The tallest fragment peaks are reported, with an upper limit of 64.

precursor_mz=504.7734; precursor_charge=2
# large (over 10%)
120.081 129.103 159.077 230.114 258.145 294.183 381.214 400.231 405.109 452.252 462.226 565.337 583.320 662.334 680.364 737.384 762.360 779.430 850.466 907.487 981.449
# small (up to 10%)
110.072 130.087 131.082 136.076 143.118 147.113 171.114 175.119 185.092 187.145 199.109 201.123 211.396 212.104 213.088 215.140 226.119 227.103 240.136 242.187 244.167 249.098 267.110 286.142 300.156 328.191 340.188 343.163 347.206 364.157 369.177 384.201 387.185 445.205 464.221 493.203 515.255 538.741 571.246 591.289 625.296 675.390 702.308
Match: TGAVDLASFK
Confidence: 0.99
Calculated mass: 1007.5288 Da; Precursor mass error: +3.5 ppm; Matched intensity: 59%; Backbone bonds with an ion: 9 of 9; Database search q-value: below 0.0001; Protein match: Putative activating signal cointegrator 1 complex subunit 3 family 1 ASCC3L1 (BN1205_063760, A0A125YK31); Position in protein: 582-591; Taxon: Toxoplasma gondii; Precursor neutral mass: 1007.532 Da
Assigned peaks:
| m/z | ion |
|---|---|
| 120.081 | immonium F |
| 129.103 | y1-H2O+ |
| 130.087 | y1-NH3+ |
| 131.082 | a2+ |
| 143.118 | AV-CO internal |
| 147.113 | y1+ |
| 159.077 | b2+ |
| 171.114 | AV internal |
| 212.104 | b3-H2O+ |
| 230.114 | b3+ |
| 286.142 | AVD internal |
| 294.183 | y2+ |
| 300.156 | DLA internal |
| 343.163 | GAVD internal |
| 381.214 | y3+ |
| 452.252 | y4+ |
| 565.337 | y5+ |
| 680.364 | y6+ |
| 779.430 | y7+ |
| 850.466 | y8+ |
| 907.487 | y9+ |

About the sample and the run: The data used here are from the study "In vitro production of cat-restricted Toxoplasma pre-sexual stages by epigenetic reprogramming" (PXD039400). Species in the dataset: Homo sapiens and Toxoplasma gondii RH. The study tests whether the transcription factors AP2XII-1 and AP2XI-2 repress merozoite genes in Toxoplasma tachyzoites. Human fibroblasts were infected with an RH strain in which both factors carry auxin-inducible degrons. The cells were treated with indole-3-acetic acid for 24, 32 or 48 h or mock-treated, and whole-proteome changes were measured in three biological replicates per condition. Sample details: strain: RH AP2XII-1 mAID / AP2XI-2 mAID; material: infected human foreskin fibroblast cells; genotype: AP2XII-1 and AP2XI-2 conditional double knockdown (auxin-inducible degron); treatment: indole-3-acetic acid (AP2 depletion); time: 48 h; medium: DMEM with 10% fetal bovine serum. The digest was prepared with trypsin. Measurements were performed with Q Exactive HF as the instrument.